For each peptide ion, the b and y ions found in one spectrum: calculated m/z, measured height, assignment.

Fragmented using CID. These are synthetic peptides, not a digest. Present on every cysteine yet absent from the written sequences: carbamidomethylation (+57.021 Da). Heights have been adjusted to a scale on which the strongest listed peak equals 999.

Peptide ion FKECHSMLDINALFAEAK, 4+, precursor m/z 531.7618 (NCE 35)
(174.10 | 2) y3²⁺
(203.11 | 4) b3²⁺
(209.62 | 5) y4²⁺
(218.15 | 26) y2
(276.17 | 5) b2
(283.13 | 88) b4²⁺
(283.15 | 88) y5²⁺
(307.46 | 4) b7³⁺
(339.69 | 92) y6²⁺
(345.16 | 8) b8³⁺
(347.19 | 28) y3
(351.66 | 4) b5²⁺
(375.21 | 31) y7²⁺
(383.50 | 18) b9³⁺
(395.17 | 6) b6²⁺
(418.23 | 227) y4
(421.19 | 9) b10³⁺
(432.23 | 26) y8²⁺
(459.21 | 117) b11³⁺
(482.89 | 452) b12³⁺
(488.78 | 34) y9²⁺
(517.23 | 97) b8²⁺
(520.60 | 434) y14³⁺
(546.29 | 8) y10²⁺
(565.24 | 752) b4
(565.30 | 752) y5
(569.61 | 130) b14³⁺
(573.94 | 11) y15³⁺
(574.75 | 88) b9²⁺
(593.28 | 39) b15³⁺
(616.96 | 9) y16³⁺
(631.29 | 124) b10²⁺
(636.30 | 20) b16³⁺
(659.66 | 23) y17³⁺
(659.98 | 23) b17³⁺
(668.35 | 14) y12²⁺
(678.38 | 176) y6
(688.31 | 235) b11²⁺
(723.83 | 999) b12²⁺
(749.42 | 63) y7
(780.37 | 229) b13²⁺
(780.40 | 229) y14²⁺
(789.33 | 2) b6
(853.91 | 14) b14²⁺
(860.41 | 2) y15²⁺
(863.46 | 6) y8
(889.42 | 5) b15²⁺
(920.38 | 1) b7
(924.93 | 2) y16²⁺
(953.94 | 1) b16²⁺
(976.55 | 2) y9
(988.98 | 1) y17²⁺
(1033.46 | 1) b8

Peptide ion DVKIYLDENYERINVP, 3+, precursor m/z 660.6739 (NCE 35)
(215.10 | 7) b2
(215.14 | 7) y2
(310.18 | 1) b5²⁺
(329.18 | 3) y3
(343.20 | 1) b3
(364.21 | 1) y6²⁺
(424.23 | 2) b7²⁺
(442.27 | 2) y4
(445.74 | 1) y7²⁺
(456.28 | 4) b4
(567.28 | 6) y9²⁺
(598.37 | 8) y5
(619.34 | 9) b5
(624.80 | 11) y10²⁺
(627.31 | 28) b10²⁺
(681.34 | 1) y11²⁺
(691.83 | 6) b11²⁺
(727.41 | 12) y6
(732.43 | 6) b6
(769.88 | 15) b12²⁺
(819.41 | 6) y13²⁺
(826.42 | 40) b13²⁺
(847.46 | 4) b7
(883.44 | 221) b14²⁺
(883.46 | 221) y14²⁺
(890.47 | 6) y7
(932.98 | 999) b15²⁺
(932.99 | 999) y15²⁺
(976.50 | 4) b8
(1004.52 | 1) y8
(1090.54 | 2) b9
(1133.56 | 1) y9
(1248.59 | 1) y10
(1253.60 | 1) b10
(1382.65 | 1) b11
(1538.75 | 1) b12
(1651.83 | 1) b13

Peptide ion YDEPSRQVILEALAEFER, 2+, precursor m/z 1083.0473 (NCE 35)
(304.16 | 1) y2
(408.14 | 2) b3
(451.23 | 55) y3
(505.19 | 7) b4
(539.28 | 1) y9²⁺
(544.77 | 2) b9²⁺
(580.27 | 14) y4
(592.22 | 2) b5
(601.31 | 4) b10²⁺
(645.36 | 6) y11²⁺
(651.31 | 29) y5
(665.84 | 5) b11²⁺
(701.35 | 10) b12²⁺
(709.39 | 3) y12²⁺
(748.33 | 22) b6
(757.90 | 1) b13²⁺
(764.39 | 26) y6
(787.44 | 25) y13²⁺
(793.41 | 8) b14²⁺
(830.95 | 26) y14²⁺
(835.43 | 160) y7
(876.38 | 14) b7
(879.48 | 432) y15²⁺
(931.47 | 4) b16²⁺
(944.00 | 999) y16²⁺
(964.47 | 48) y8
(975.45 | 18) b8
(995.99 | 6) b17²⁺
(1001.52 | 14) y17²⁺
(1077.56 | 12) y9
(1088.54 | 13) b9
(1190.64 | 79) y10
(1201.62 | 23) b10
(1289.71 | 55) y11
(1330.66 | 91) b11
(1401.70 | 27) b12
(1417.77 | 72) y12
(1514.78 | 27) b13
(1573.87 | 1) y13
(1585.82 | 27) b14
(1714.86 | 67) b15
(1757.95 | 1) y15
(1861.93 | 5) b16
(1887.00 | 1) y16
(1990.98 | 54) b17

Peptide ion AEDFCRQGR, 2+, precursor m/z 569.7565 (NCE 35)
(175.12 | 26) y1
(201.09 | 42) b2
(232.14 | 24) y2
(258.65 | 15) y4²⁺
(316.11 | 38) b3
(338.67 | 18) y5²⁺
(360.20 | 80) y3
(390.16 | 29) b6²⁺
(412.20 | 999) y6²⁺
(454.19 | 39) b7²⁺
(463.18 | 20) b4
(469.72 | 539) y7²⁺
(534.24 | 100) y8²⁺
(676.33 | 22) y5
(779.31 | 51) b6
(823.40 | 11) y6
(907.37 | 13) b7
(938.43 | 11) y7
(964.39 | 48) b8
(1067.47 | 3) y8

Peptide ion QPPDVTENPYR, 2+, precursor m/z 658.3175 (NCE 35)
(226.12 | 7) b2
(323.17 | 11) b3
(338.18 | 53) y2
(390.19 | 20) y6²⁺
(435.24 | 493) y3
(438.20 | 22) b4
(497.24 | 2) y8²⁺
(537.27 | 109) b5
(545.76 | 354) y9²⁺
(549.28 | 563) y4
(594.29 | 74) y10²⁺
(638.31 | 20) b6
(678.32 | 245) y5
(767.36 | 13) b7
(779.37 | 999) y6
(878.44 | 110) y7
(881.40 | 11) b8
(993.46 | 13) y8
(1090.52 | 107) y9
(1141.52 | 17) b10
(1187.57 | 38) y10

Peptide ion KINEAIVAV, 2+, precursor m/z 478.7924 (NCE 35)
(189.12 | 142) y2
(242.19 | 23) b2
(243.14 | 9) b4²⁺
(288.19 | 125) y3
(335.20 | 9) b6²⁺
(356.23 | 39) b3
(384.73 | 65) b7²⁺
(420.25 | 999) b8²⁺
(472.31 | 23) y5
(485.27 | 7) b4
(556.31 | 26) b5
(601.36 | 10) y6
(669.39 | 210) b6
(715.40 | 10) y7
(768.46 | 342) b7
(828.48 | 4) y8
(839.50 | 302) b8